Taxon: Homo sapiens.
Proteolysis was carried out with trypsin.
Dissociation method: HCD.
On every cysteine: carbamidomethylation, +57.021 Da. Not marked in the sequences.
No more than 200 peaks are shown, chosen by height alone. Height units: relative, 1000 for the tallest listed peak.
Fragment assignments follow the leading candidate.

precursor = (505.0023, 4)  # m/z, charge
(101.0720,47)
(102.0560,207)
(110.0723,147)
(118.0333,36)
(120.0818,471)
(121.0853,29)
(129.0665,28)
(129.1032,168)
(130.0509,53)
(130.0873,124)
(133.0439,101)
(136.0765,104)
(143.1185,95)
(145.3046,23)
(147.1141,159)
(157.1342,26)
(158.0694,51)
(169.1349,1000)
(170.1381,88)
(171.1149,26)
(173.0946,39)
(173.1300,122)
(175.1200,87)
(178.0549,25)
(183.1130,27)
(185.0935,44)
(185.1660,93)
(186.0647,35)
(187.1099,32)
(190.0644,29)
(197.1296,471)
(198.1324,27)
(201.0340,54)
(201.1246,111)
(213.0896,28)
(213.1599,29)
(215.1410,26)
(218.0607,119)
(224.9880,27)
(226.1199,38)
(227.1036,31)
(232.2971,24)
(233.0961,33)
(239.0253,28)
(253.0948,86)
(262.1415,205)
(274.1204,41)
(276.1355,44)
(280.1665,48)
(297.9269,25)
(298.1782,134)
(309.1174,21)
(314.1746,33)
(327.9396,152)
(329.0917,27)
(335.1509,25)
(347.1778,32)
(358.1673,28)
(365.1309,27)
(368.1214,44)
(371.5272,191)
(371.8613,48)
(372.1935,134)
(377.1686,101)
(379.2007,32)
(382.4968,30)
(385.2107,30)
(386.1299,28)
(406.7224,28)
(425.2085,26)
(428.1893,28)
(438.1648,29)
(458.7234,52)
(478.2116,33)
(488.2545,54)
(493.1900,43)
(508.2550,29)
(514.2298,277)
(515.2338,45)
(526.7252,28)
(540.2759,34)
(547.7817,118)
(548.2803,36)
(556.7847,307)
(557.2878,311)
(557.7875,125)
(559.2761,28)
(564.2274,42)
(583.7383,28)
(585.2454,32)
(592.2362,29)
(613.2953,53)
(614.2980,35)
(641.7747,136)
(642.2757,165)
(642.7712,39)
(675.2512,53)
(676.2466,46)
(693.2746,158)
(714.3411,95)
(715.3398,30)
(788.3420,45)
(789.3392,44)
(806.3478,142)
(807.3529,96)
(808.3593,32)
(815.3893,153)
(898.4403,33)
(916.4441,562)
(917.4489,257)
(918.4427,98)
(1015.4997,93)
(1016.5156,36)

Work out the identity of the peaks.
y1 147.1141
y2 262.1415
y3 377.1686
y4 514.2298
y5 613.2953
y6 714.3411
y7 815.3893
y8 916.4441
y8^2 458.7234
y9 1015.4997
y9^2 508.2550
y10^2 556.7847
y10^3 371.5272
b2 218.0607
b3 365.1309
b4 493.1900
b5 564.2274
b6 693.2746
b7 806.3478
y1-H2O 129.1032
y1-NH3 130.0873
y8-H2O 898.4403
y10-H2O^2 547.7817
b6-H2O 675.2512
b7-H2O 788.3420
a2 190.0644
int VP-CO 169.1349
int VT-CO 173.1300
int VT-H2O 183.1130
int IV-CO 185.1660
int VP 197.1296
int VT 201.1246
int IV 213.1599
int HD 253.0948
int FQ 276.1355
int PVT-H2O 280.1665
int PVT 298.1782
int AEI 314.1746
int HDD 368.1214
Q immonium 101.0720
E immonium 102.0560
H immonium 110.0723
F immonium 120.0818
C(cam) immonium 133.0439
F immonium iso1 121.0853
int VP-CO iso1 170.1381
int VP iso1 198.1324
y10^3 iso1 371.8613
y4 iso1 515.2338
y10-H2O^2 iso1 548.2803
y10^2 iso1 557.2878
y10^2 iso2 557.7875
y5 iso1 614.2980
y6 iso1 715.3398
b7-H2O iso1 789.3392
b7 iso1 807.3529
b7 iso2 808.3593
y8 iso1 917.4489

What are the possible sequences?
1. GCFQAEIVPVTTTVHDDK 0.99